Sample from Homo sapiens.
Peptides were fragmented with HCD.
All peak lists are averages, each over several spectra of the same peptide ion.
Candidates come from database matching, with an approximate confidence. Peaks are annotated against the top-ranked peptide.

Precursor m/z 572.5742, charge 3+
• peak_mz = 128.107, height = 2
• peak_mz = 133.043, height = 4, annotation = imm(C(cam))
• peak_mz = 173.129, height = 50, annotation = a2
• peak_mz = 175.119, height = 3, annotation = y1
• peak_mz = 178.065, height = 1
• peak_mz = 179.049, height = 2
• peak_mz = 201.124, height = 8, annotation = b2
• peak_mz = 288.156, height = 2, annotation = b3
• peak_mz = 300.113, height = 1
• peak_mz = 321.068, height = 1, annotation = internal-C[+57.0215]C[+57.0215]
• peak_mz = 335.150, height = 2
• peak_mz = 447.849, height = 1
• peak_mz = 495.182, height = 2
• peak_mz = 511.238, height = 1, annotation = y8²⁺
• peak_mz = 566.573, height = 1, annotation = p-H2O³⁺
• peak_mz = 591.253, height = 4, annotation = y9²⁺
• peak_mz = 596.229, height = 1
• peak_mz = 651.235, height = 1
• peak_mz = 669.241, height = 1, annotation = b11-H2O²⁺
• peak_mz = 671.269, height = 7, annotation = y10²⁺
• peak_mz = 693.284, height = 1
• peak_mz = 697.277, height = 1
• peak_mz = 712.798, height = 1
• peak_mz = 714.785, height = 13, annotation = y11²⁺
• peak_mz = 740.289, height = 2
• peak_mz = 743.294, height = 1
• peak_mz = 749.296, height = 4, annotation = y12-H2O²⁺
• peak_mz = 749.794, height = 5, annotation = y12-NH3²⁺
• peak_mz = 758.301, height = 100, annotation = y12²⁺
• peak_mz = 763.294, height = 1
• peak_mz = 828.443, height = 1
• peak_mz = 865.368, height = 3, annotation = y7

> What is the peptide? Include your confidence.
SISSC[+57.0215]C[+57.0215]RPSC[+57.0215]C[+57.0215]VSR
Estimated probability: 0.99

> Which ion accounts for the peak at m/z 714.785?
m/z 714.785 is y11²⁺: the last 11 residues (SCCRPSCCVSR), charge 2+.

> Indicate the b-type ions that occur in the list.
b2 and b3.